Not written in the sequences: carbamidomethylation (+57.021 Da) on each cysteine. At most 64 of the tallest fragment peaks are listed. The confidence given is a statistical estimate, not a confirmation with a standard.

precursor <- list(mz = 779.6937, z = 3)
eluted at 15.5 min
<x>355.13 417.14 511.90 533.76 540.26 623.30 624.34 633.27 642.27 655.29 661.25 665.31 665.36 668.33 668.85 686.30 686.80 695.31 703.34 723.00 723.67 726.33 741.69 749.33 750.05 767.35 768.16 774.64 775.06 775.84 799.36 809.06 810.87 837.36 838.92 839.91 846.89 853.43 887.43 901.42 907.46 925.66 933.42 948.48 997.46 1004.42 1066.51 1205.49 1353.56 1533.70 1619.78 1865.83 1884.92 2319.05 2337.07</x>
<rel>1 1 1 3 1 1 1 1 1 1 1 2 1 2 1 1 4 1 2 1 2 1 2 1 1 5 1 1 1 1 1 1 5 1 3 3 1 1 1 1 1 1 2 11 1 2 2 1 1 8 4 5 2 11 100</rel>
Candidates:
* N[Deamidated]SSYAHGGLDSNGKPADAVYGQK: toss-up, 50%
* NSSYAHGGLDSN[Deamidated]GKPADAVYGQK: long shot, 5%
Measured neutral mass: 2336.059 Da
What each peak is, taking the likeliest candidate: {"2337.07": "precursor", "948.48": "y9", "1619.78": "y16", "686.80": "b14-17(2+)", "838.92": "y17(2+)", "1884.92": "y19", "686.30": "b14-18(2+)", "661.25": "b6", "665.36": "y6", "695.31": "b14(2+)"}

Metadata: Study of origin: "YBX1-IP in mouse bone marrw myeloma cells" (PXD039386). The sample was prepared from Mus musculus. The digestion used trypsin. Instrument: Q Exactive HF; fragmentation: CID.